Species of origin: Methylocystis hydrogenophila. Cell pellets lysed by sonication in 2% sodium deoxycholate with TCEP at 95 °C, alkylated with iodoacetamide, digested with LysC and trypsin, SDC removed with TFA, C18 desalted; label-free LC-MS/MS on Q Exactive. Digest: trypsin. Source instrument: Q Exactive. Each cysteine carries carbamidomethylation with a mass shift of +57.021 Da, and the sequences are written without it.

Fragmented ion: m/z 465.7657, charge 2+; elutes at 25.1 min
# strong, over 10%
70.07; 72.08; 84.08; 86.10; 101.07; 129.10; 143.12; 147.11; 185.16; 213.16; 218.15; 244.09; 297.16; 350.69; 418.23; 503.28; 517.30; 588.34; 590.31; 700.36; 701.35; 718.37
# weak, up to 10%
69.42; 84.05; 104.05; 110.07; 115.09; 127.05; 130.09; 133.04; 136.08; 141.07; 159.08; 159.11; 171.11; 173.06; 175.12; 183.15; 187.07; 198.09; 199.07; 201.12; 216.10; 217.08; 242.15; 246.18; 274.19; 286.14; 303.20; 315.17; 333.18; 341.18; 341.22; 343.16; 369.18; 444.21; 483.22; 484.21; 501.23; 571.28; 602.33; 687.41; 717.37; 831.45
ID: VIQSGLDAK
Estimated confidence: confident
Modifications: none
Formula: C40H71N11O14
Calculated mass: 929.5182 Da
Error: -1.4 ppm
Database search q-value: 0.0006
Residues the ladder does not order: G5-L6
What each peak is:
185.16,a2
86.10,imm L/I
72.08,imm V
701.35,y7-NH3
718.37,y7
218.15,y2
590.31,y6
213.16,b2
101.07,imm Q
147.11,y1
129.10,y1-H2O
700.36,y7-H2O
350.69,y7-H2O++
143.12,int. GL-CO
503.28,y5
84.08,imm K-NH3
333.18,y3
242.15,int. IQ
171.11,int. GL
84.05,imm Q-NH3
315.17,y3-H2O
130.09,y1-NH3
159.08,int. DA-CO
216.10,int. QS
831.45,y8
341.22,b3
201.12,y2-NH3
286.14,int. GLD
198.09,int. QS-H2O
187.07,int. DA
Likely also present: GDAVAVDGVK (2+, m/z 465.75): b2 173.06, b3 244.09, y2 246.18, y3 303.20, b4 343.16, y4 418.23, y5 517.30, y6 588.34, y7 687.41